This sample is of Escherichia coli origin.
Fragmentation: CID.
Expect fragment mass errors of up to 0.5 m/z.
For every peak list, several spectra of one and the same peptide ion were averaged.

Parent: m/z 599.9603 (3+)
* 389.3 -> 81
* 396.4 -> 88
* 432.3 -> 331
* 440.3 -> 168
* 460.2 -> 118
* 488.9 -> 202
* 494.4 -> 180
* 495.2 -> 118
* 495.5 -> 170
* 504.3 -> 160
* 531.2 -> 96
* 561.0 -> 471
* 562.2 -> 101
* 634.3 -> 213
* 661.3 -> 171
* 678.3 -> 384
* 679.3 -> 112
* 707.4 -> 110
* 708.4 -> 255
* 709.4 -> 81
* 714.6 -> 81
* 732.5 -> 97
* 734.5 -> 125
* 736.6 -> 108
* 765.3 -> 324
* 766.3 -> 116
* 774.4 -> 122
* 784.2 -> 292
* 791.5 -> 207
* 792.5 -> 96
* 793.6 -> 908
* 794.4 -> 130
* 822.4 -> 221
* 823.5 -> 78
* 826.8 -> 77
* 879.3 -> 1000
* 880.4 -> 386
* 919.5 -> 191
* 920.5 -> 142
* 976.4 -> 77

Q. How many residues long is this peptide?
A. The peptide is 17 residues long.

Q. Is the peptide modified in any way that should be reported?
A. Yes, the following: oxidation on M6.

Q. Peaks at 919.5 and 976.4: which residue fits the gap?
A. The distance between the peaks is 56.9, which fits the residue mass of glycine (G), 57.0.

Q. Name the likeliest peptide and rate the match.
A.
1. VINGFM[Oxidation]IQGGGFEPGMK [0.99]

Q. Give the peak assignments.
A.
- 879.3: y9
- 793.6: y15 2+
- 561.0: y11 2+
- 880.4: y9 iso1
- 678.3: b6
- 432.3: y4
- 765.3: y7
- 708.4: y6
- 822.4: y8
- 634.3: y12 2+
- 791.5: b7
- 488.9: b9 2+
- 919.5: b8
- 661.3: b6-NH3
- 440.3: y9 2+
- 504.3: y10 2+
- 920.5: b8 iso1
- 774.4: b7-NH3
- 460.2: b8 2+
- 766.3: y7 iso1
- 679.3: b6 iso1
- 736.6: y14 2+
- 732.5: b14 2+
- 792.5: b7 iso1
- 531.2: b5
- 709.4: y6 iso1
- 823.5: y8 iso1
- 976.4: b9
- 826.8: b16 2+

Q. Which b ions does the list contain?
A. b5, b6, b7, b8, b9, b14 and b16.

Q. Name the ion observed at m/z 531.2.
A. The annotation at m/z 531.2 is b5, which stands for the first 5 residues (VINGF), charge 1+.

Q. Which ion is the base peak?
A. The ion y9 gives the peak at m/z 879.3; it corresponds to the last 9 residues (GGGFEPGMK), charge 1+.

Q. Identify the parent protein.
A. Peptidyl-prolyl cis-trans isomerase B (ppiB, P23869), residues 44 to 60.